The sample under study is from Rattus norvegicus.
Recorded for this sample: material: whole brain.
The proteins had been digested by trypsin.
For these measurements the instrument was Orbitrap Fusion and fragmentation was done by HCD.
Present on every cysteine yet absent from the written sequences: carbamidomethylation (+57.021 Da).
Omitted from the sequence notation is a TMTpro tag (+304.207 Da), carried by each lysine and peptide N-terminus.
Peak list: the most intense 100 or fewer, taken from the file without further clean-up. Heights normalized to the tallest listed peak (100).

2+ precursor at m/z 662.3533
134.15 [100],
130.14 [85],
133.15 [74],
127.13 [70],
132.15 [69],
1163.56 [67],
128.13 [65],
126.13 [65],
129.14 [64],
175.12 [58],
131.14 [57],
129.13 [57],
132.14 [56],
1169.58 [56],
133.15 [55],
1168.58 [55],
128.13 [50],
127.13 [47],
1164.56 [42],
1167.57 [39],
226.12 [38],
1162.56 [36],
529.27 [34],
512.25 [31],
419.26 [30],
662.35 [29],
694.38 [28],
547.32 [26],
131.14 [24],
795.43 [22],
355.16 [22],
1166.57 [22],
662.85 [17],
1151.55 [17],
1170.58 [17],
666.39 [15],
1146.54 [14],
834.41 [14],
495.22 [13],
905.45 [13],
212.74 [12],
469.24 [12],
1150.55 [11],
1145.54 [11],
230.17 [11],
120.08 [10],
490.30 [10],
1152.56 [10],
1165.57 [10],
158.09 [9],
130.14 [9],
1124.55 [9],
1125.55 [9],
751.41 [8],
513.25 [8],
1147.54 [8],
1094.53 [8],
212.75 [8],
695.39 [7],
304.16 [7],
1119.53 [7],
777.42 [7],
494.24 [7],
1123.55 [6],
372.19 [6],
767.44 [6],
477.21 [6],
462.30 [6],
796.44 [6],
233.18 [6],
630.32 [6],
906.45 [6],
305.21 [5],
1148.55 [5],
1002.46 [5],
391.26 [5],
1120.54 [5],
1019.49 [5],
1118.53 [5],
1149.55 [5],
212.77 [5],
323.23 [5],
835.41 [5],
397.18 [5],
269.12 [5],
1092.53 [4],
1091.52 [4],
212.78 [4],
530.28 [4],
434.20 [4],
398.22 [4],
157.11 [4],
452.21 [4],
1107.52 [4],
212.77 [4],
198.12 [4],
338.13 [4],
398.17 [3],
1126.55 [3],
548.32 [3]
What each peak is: 175.12 [y1], 304.16 [y2], 529.27 [y4], 630.32 [y5], 834.41 [y7], 905.45 [y8], 419.26 [b1], 490.30 [b2], 547.32 [b3], 694.38 [b4], 795.43 [b5], 157.11 [y1-H2O], 158.09 [y1-NH3], 512.25 [y4-NH3], 777.42 [b5-H2O], 391.26 [a1], 462.30 [a2], 666.39 [a4], 767.44 [a5], 662.35 [precursor²⁺], 355.16 [internal-PQE], 120.08 [imm. F], 305.21 [whole tag], 126.13 [tag reporter], 127.13 [tag reporter], 127.13 [tag reporter], 128.13 [tag reporter], 128.13 [tag reporter], 129.13 [tag reporter], 129.14 [tag reporter], 130.14 [tag reporter], 130.14 [tag reporter], 131.14 [tag reporter], 131.14 [tag reporter], 132.14 [tag reporter], 132.15 [tag reporter], 133.15 [tag reporter], 133.15 [tag reporter], 134.15 [tag reporter], 513.25 [y4-NH3 isotope], 530.28 [y4 isotope], 548.32 [b3 isotope], 662.85 [precursor²⁺ isotope], 695.39 [b4 isotope], 796.44 [b5 isotope], 835.41 [y7 isotope], 906.45 [y8 isotope]
Matches:
#1 NAGFTPQER | 0.99
Modifications: only the fixed ones
Error: +1.3 ppm
Bond coverage: 7 of 8
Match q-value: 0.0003
Taxon: Rattus norvegicus
Precursor neutral mass: 1322.692 Da